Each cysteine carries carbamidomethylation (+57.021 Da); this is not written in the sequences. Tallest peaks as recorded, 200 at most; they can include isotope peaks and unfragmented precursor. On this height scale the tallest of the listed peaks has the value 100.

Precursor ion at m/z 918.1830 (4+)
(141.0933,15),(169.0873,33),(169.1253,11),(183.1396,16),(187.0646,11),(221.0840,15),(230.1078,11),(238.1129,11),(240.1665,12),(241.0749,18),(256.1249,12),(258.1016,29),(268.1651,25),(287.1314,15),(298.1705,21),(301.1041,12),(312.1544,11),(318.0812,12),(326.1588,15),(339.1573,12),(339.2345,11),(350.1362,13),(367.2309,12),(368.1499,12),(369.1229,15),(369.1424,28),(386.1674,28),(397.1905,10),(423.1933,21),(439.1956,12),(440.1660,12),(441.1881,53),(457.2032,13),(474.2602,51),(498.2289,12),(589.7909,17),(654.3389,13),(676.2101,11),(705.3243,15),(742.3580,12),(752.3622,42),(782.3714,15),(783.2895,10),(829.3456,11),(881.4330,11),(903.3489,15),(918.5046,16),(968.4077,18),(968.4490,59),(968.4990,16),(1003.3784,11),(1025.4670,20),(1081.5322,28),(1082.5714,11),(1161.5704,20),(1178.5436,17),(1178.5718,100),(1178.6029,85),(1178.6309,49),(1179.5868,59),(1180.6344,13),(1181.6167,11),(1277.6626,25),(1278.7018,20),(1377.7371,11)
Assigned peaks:
y4+	474.2602
y6+ +YD	752.3622
y9+ +LSE	1081.5322
y10+ +P	1178.5718
y10++	589.7909
y11+ +V	1277.6626
b3+ +QEQ	386.1674
b4+ +A	457.2032
b7+ +PVE	782.3714
b9+ +DA	968.4490
b10+ +G	1025.4670
y2-NH3+	287.1314
y10-NH3+	1161.5704
b3-H2O+	368.1499
b3-NH3+	369.1424
b4-H2O+	439.1956
int(APV)	268.1651
int(DVP)	312.1544
int(YDA)	350.1362
Interpretation: QEQAPVEDAGPTGANEDDSDVPAVVPLSEYDAVER
Assignment confidence: very likely
Modifications: none | Formula: C154H237N41O63 | Cleavages seen: 10 of 34 | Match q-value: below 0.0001 | Residues the ladder does not order: Q1-Q3, P5-E7, D8-A9, P11-V24, L27-E29, Y30-D31, A32-R35

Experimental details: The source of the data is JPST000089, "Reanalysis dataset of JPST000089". The sample derives from Homo sapiens. Experimental condition: strain: TIG-120; material: dermal fibroblast cells. The proteins were cleaved with trypsin. Data were collected on TripleTOF 5600.